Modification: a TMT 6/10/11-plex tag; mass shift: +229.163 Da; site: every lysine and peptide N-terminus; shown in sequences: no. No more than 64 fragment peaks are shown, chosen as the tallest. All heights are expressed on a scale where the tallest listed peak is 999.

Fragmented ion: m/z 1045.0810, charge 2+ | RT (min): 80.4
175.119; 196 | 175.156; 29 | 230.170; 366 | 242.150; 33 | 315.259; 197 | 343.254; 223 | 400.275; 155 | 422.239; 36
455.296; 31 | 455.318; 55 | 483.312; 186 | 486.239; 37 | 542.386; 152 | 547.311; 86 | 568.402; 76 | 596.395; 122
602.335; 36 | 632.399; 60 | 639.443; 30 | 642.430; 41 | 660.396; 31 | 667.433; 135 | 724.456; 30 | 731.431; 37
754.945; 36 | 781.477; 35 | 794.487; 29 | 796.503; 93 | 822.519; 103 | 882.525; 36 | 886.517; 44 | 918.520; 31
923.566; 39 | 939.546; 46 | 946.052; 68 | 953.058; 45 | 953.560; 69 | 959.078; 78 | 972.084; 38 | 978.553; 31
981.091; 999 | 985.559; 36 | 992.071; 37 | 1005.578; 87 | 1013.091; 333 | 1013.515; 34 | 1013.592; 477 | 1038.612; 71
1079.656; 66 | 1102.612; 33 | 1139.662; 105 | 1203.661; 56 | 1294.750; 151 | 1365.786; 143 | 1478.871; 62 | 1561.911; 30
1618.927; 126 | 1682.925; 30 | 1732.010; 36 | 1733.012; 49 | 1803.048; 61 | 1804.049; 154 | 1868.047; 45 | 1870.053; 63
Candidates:
#1 LGM[+15.9949]IAGGTGVTPM[+15.9949]LQLLR | near certain
Molecular formula: C88[13C]4H162N23[15N]O26S2 | Theoretical neutral mass: 2088.1638 Da | Error: -7.8 ppm | Share of listed intensity explained: 57% | Bonds covered: 9 of 17 | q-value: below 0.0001 | Precursor neutral mass: 2088.147 Da
Fragment ions: y1+ 175.119, tag ion 230.170, a1+ 315.259, b1+ 343.254, b2+ 400.275, b3-CH4SO+ 483.312, b3+ 547.311, b4-CH4SO+ 596.395, a4+ 632.399, y5+ 642.430, b4+ 660.396, b5-CH4SO+ 667.433, b6-CH4SO+ 724.456, b5+ 731.431, b7-CH4SO+ 781.477, y7-CH4SO+ 822.519, b8-CH4SO+ 882.525, y7+ 886.517, y8-CH4SO+ 923.566, b9-CH4SO+ 939.546, parent-CH4SO++ 1013.091, parent-CH4SO++ iso1 1013.592, b10-CH4SO+ 1038.612, y10-CH4SO+ 1079.656, b10+ 1102.612, b11-CH4SO+ 1139.662, b11+ 1203.661, y13-CH4SO+ 1294.750, y14-CH4SO+ 1365.786, y15-CH4SO+ 1478.871, y17-CH4SO+ 1682.925

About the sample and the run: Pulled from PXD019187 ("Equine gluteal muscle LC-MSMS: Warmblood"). organism=Equus caballus. Sample details: strain: Warmblood; material: gluteus medius muscle; mixed groups: myofibrillar myopathy and control horses in one TMT10 set; extract: RIPA buffer protein extract, tryptic peptides. The protease here was trypsin. Data acquired on Q Exactive HF.